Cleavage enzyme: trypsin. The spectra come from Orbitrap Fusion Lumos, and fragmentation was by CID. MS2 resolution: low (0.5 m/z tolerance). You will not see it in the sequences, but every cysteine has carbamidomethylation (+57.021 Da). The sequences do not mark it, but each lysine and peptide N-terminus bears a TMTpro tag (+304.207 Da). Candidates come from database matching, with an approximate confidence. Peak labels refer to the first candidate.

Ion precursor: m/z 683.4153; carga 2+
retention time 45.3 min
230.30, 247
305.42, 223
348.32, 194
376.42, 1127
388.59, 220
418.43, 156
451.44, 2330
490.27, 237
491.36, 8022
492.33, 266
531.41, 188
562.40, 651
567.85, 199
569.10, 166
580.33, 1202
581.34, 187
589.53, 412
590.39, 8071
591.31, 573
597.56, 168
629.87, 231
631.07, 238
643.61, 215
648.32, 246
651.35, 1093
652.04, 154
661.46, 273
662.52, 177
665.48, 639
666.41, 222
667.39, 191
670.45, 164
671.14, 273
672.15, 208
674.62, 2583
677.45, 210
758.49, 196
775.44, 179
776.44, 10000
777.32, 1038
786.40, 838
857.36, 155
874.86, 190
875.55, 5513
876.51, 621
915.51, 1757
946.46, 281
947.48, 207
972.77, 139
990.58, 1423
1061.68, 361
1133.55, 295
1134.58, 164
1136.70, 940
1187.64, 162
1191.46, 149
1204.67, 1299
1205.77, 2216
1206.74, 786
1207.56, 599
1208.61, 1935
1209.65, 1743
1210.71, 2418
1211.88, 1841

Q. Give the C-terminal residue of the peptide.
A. Lysine, symbol K.

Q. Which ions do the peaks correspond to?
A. 776.44: y4, 590.39: b3, 491.36: b2, 875.55: y5, 674.62: parent-H2O^2+, 451.44: y1, 915.51: b6, 990.58: y6, 580.33: y2, 376.42: b1, 777.32: y4 iso1, 786.40: b5, 876.51: y5 iso1, 591.31: b3 iso1, 661.46: y3-H2O, 492.33: b2 iso1, 581.34: y2 iso1

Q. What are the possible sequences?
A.
1. ADVPVEK - 95%

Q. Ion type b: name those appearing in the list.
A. b1, b2, b3, b5 and b6.

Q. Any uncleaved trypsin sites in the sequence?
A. No missed cleavages.